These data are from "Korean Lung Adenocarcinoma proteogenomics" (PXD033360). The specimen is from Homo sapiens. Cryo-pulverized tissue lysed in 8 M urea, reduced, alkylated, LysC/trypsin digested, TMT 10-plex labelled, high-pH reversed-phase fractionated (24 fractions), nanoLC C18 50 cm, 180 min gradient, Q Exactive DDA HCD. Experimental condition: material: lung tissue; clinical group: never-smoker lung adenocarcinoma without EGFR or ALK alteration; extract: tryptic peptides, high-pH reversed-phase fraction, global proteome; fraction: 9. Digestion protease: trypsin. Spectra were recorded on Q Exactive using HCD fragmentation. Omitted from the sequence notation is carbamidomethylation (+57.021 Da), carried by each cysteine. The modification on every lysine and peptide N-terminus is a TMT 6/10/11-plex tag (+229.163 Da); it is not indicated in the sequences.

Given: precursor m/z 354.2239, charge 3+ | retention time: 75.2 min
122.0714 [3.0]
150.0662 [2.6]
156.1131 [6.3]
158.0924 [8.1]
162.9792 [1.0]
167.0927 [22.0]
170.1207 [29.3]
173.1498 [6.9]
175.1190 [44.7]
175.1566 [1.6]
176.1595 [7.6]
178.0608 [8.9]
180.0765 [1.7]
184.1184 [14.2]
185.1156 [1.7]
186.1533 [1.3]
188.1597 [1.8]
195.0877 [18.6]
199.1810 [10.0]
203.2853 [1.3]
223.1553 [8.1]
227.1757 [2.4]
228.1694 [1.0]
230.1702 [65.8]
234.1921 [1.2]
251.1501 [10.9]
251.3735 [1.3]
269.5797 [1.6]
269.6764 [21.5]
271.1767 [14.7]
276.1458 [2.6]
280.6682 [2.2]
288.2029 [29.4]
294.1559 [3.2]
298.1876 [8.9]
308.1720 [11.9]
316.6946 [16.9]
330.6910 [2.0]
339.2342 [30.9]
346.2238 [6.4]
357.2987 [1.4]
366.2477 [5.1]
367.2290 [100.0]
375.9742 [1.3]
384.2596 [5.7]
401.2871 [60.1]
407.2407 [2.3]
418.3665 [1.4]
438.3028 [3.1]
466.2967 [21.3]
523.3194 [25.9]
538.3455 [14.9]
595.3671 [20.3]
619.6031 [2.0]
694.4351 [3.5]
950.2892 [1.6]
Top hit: HVGHLLR (99%)
Calculated monoisotopic mass: 1059.6504 Da
Mass error: -0.5 ppm
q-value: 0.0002
Precursor neutral mass: 1059.650 Da
Residues whose order the peaks leave open: none
Matched peaks:
y1: 175.1190
y2: 288.2029
y3: 401.2871
y4: 538.3455
y4^2: 269.6764
y5: 595.3671
y5^2: 298.1876
y6: 694.4351
b1: 367.2290
b1^2: 184.1184
b2: 466.2967
b3: 523.3194
b4^2: 330.6910
y1-NH3: 158.0924
y2-NH3: 271.1767
y3-NH3: 384.2596
a1: 339.2342
a2: 438.3028
int(GH-CO): 167.0927
int(GH): 195.0877
int(LL-CO): 199.1810
int(HL-CO): 223.1553
int(LL): 227.1757
int(HL): 251.1501
int(VGH): 294.1559
int(GHL): 308.1720
int(VGHL): 407.2407
cleaved tag: 230.1702